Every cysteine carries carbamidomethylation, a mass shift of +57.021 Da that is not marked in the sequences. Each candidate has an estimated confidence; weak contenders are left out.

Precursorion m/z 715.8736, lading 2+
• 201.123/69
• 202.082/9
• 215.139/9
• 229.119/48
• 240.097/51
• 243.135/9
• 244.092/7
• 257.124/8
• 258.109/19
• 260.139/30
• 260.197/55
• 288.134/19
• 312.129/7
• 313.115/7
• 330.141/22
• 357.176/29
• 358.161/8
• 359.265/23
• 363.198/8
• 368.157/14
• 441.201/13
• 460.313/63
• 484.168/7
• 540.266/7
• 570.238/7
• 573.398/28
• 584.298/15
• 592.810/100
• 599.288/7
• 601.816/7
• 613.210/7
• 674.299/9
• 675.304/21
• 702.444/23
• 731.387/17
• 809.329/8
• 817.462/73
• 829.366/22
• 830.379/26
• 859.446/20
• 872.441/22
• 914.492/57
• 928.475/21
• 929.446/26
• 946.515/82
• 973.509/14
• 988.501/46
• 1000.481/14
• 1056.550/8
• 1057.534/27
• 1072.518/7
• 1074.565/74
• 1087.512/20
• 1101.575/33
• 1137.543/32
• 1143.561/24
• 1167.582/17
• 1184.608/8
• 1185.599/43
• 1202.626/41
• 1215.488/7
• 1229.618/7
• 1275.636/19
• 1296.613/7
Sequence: VQ[Deamidated]QQEDEITVLK 0.99
Modified residues: deamidation on Q2
Formula: C61H103N15O24
Monoisotopic mass: 1429.7300 Da
Explained intensity: 54%
From protein: Echinoderm microtubule-associated protein-like 4 (EML4, Q9HC35)
Species: Homo sapiens
Neutral mass: 1429.733 Da
Residues whose order the peaks leave open: V1-Q2, L11-K12
Peak assignments:
y10-H2O++: 592.810
y8: 946.515
y9: 1074.565
y7: 817.462
a2: 201.123
y4: 460.313
y2: 260.197
b2: 229.119
y10-NH3: 1185.599
y10: 1202.626
b3: 357.176
y5: 573.398
y9-NH3: 1057.534
y3: 359.265
y6: 702.444
Q[Deamidated]Q internal: 258.109
EI internal: 243.135
IT internal: 215.139
QQ internal: 257.124
y10-H2O: 1184.608
y9-H2O: 1056.550
DEI internal: 358.161
y10++: 601.816

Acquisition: The analysed material came from Homo sapiens. Sample details: run type: fraction series; material: cell lysate tryptic digest; method: 2D SCX-RP UHPLC-MS/MS, long gradients; fraction: SCX 10 mM salt step. Proteins were digested with trypsin. The peptide ions were fragmented by HCD.